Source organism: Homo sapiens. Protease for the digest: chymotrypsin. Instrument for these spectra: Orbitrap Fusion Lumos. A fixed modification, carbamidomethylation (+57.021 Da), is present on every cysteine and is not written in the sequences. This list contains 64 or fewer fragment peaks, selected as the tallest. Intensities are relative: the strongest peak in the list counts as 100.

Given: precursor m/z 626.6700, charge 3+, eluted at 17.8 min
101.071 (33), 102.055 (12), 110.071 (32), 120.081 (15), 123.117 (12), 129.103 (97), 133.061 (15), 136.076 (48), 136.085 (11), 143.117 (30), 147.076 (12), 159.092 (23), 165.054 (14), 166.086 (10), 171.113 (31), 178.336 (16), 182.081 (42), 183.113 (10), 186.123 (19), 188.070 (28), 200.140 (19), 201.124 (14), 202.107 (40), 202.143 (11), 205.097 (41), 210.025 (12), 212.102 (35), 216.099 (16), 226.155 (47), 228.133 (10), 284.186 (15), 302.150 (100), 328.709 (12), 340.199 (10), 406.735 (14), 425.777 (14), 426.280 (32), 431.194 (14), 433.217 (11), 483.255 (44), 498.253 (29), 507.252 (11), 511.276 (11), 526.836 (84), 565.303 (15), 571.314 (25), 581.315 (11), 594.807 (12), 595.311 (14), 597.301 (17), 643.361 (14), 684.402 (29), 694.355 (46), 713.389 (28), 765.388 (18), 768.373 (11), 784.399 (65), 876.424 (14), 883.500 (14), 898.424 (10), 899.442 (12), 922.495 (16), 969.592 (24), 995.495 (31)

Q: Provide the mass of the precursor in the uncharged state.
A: 1876.988 Da; that is (m/z − 1.00728) times 3.

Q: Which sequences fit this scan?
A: VAGKSQIQAPNPKQEPW (confidence 99%)

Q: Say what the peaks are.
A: 101.071 immonium Q, 102.055 immonium E, 143.117 a2, 159.092 immonium W, 171.113 b2, 200.140 a3, 205.097 y1, 228.133 b3, 302.150 y2, 340.199 internal NPK, 406.735 b8²⁺, 431.194 y3, 483.255 internal PKQE, 498.253 y8²⁺, 571.314 b6, 684.402 b7, 694.355 internal PNPKQE, 784.399 y6, 883.500 b9, 995.495 y8

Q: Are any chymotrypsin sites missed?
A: It has none.

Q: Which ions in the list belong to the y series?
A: y1, y2, y3, y6 and y8.

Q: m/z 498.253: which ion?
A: The ion y8²⁺ gives the peak at m/z 498.253; it corresponds to the last 8 residues (PNPKQEPW), charge 2+.

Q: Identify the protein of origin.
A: Semenogelin-1 (SEMG1, P04279), residues 382 to 398.